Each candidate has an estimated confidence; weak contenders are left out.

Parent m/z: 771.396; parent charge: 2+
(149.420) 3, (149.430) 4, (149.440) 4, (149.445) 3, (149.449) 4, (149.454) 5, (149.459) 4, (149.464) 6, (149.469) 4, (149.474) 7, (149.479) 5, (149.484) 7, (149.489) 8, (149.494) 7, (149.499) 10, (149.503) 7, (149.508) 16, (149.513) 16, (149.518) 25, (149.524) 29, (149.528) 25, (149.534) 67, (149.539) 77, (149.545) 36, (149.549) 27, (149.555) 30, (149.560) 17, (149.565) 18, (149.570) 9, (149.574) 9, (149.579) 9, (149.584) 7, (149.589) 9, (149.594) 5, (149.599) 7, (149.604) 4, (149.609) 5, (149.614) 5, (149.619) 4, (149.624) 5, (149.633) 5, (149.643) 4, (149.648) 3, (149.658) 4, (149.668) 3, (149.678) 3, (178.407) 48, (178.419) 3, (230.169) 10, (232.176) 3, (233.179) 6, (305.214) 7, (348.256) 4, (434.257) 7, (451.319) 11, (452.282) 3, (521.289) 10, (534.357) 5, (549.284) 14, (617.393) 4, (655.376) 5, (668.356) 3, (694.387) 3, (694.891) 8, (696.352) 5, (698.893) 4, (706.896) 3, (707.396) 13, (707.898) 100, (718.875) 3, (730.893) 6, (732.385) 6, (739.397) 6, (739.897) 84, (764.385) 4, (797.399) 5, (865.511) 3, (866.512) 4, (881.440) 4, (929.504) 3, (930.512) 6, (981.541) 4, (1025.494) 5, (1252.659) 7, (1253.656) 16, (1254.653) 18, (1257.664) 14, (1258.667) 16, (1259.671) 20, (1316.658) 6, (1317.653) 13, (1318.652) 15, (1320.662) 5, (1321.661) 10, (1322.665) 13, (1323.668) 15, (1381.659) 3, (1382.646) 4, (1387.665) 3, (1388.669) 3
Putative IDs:
1. (+304.21)-EDFTM(+15.99)M(+15.99)K(+304.21) | probable
Modified residues: a TMTpro tag on the N-terminus, oxidation on M5, oxidation on M6 and a TMTpro tag on K7
Theoretical neutral mass: 1540.7762 Da
Share of listed intensity explained: 7%
Protein's organism: Homo sapiens
Observed mass: 1540.777 Da
Residues the ladder does not order: none
Peak assignments:
m/z 549.284: b2
m/z 451.319: y1
m/z 521.289: a2
m/z 434.257: b1
m/z 305.214: intact tag
m/z 739.397: parent-64^2
m/z 534.357: y2-64
m/z 696.352: b3
m/z 797.399: b4
m/z 929.504: y5-64
m/z 668.356: a3

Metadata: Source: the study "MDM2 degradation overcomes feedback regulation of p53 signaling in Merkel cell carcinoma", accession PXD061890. Sample from Homo sapiens. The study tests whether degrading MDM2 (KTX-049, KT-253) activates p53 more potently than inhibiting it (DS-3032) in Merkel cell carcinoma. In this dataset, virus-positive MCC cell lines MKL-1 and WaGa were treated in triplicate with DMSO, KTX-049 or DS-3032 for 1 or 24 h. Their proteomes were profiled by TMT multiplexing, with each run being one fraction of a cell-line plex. The protease here was trypsin. Note that the data were acquired on Orbitrap Fusion Lumos with HCD fragmentation.